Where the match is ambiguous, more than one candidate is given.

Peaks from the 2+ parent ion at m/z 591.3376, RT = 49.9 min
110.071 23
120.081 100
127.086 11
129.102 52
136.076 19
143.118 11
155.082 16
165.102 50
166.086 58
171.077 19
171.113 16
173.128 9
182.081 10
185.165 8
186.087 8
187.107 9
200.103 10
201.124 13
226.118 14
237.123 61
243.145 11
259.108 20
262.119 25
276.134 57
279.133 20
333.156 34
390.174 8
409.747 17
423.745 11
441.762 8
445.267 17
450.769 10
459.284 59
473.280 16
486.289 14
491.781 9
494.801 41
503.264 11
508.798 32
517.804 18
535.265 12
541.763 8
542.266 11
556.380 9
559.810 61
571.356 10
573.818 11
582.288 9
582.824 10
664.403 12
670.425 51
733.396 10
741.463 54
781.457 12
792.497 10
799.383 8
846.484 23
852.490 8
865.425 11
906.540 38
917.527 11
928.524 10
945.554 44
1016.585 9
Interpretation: FQNKKSLVAF - almost certain, 99%
PTMs: none | Chemical formula: C56H88N14O14 | Calculated mass: 1180.6604 Da | Intensity explained: 43% | Bond coverage: 8 of 9 | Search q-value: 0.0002 | Source protein: Replication protein A 32 kDa subunit (RPA2, P15927) | Protein positions: 135-144 | Residues the ladder does not order: K5-S6
Peaks accounted for:
ion	m/z
y1	166.086
y2	237.123
y6	664.403
y7	792.497
y8	906.540
y9^2	517.804
b2	276.134
b3	390.174
b6	733.396
b7	846.484
b7^2	423.745
b8	945.554
b8^2	473.280
b9	1016.585
b9^2	508.798
b2-NH3	259.108
b8-NH3	928.524
precursor-NH3^2	582.824
internal VA-CO	143.118
internal VA	171.113
internal SL-CO	173.128
internal SL	201.124
internal NK	243.145
immonium F	120.081

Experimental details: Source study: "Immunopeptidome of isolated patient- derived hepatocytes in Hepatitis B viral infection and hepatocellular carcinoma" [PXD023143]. In terms of species, the sample is from Homo sapiens. Recorded for this sample: extract: HLA-I bound peptides (immunoprecipitation). Measurement was carried out with no protease digestion. Tandem mass spectra were obtained on Orbitrap Fusion Lumos by means of HCD fragmentation.